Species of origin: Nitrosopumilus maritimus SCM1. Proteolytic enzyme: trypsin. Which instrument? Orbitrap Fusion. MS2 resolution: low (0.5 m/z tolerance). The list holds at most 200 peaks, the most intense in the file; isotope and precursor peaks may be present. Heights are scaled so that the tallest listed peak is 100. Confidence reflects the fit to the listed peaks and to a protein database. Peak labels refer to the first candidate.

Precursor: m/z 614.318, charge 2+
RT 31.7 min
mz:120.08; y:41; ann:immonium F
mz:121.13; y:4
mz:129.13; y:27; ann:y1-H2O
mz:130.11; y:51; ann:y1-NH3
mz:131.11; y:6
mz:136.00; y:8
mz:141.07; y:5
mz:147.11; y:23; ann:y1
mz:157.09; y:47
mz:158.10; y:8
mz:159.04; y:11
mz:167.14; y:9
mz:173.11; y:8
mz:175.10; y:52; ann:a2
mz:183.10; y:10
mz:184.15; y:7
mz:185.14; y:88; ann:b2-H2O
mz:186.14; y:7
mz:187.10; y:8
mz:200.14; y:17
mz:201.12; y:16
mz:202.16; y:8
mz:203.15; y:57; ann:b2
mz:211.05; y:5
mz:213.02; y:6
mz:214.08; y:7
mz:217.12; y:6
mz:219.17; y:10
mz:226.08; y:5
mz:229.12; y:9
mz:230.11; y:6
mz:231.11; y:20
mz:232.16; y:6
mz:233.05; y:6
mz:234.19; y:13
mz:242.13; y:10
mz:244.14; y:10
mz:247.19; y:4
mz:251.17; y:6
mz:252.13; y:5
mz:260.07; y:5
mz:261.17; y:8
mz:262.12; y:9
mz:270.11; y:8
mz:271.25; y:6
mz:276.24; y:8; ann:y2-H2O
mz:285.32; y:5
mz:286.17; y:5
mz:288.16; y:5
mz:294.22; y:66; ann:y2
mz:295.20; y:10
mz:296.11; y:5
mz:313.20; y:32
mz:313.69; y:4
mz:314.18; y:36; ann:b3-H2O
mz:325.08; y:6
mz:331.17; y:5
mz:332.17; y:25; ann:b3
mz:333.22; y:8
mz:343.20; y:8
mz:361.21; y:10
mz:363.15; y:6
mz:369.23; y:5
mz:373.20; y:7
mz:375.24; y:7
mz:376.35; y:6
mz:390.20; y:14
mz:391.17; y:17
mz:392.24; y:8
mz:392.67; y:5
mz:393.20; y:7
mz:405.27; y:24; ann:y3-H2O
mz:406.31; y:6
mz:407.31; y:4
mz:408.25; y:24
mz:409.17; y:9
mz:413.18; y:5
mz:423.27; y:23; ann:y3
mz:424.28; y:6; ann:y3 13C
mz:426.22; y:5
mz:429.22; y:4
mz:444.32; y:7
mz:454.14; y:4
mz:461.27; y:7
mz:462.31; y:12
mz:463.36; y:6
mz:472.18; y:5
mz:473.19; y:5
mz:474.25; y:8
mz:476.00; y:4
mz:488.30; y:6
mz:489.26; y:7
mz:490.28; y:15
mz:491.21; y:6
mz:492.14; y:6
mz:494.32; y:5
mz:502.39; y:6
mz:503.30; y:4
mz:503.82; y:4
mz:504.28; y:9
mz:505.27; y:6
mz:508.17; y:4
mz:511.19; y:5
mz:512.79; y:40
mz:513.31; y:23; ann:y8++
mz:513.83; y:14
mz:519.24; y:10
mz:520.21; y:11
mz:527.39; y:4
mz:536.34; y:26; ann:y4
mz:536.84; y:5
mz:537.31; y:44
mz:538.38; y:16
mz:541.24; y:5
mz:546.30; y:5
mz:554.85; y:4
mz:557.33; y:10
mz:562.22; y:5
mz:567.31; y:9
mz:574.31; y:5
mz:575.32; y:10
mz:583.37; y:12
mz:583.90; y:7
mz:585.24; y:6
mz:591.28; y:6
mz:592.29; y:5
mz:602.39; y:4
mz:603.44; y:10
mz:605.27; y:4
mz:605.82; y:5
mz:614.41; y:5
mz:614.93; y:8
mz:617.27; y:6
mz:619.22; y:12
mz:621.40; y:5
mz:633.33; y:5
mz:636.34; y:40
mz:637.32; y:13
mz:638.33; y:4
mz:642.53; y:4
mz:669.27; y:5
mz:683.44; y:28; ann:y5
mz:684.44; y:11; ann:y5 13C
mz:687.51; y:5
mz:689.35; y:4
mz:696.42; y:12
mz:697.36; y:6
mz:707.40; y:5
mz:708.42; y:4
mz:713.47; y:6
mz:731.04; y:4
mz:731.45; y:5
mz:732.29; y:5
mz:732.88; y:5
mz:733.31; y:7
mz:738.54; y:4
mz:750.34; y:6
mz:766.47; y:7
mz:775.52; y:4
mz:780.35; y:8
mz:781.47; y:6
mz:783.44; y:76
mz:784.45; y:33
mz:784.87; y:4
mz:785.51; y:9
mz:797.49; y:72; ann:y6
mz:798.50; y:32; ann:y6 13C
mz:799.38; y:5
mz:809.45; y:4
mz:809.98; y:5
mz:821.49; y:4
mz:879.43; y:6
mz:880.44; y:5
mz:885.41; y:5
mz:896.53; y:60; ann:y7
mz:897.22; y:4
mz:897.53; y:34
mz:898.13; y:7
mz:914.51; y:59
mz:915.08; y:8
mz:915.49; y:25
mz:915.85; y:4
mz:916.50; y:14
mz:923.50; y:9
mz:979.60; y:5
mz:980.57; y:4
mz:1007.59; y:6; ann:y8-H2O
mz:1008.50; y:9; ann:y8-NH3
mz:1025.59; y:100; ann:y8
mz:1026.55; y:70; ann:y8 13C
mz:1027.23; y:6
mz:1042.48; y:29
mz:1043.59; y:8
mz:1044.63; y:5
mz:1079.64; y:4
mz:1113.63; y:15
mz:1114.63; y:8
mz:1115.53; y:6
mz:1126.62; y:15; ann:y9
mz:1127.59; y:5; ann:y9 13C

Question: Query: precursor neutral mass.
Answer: The expression (m/z − 1.00728) × 2 evaluates to 1226.621 Da.

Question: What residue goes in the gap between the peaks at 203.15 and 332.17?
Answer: Observed difference: 129.02. Matching residue: glutamate (E). Residue mass: 129.04.

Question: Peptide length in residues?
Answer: 10 residues.

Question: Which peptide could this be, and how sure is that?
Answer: TTEVNFIEFK (99%)

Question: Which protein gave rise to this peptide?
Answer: Metallophosphoesterase (Nmar_1212, A9A5V3), residues 304 to 313.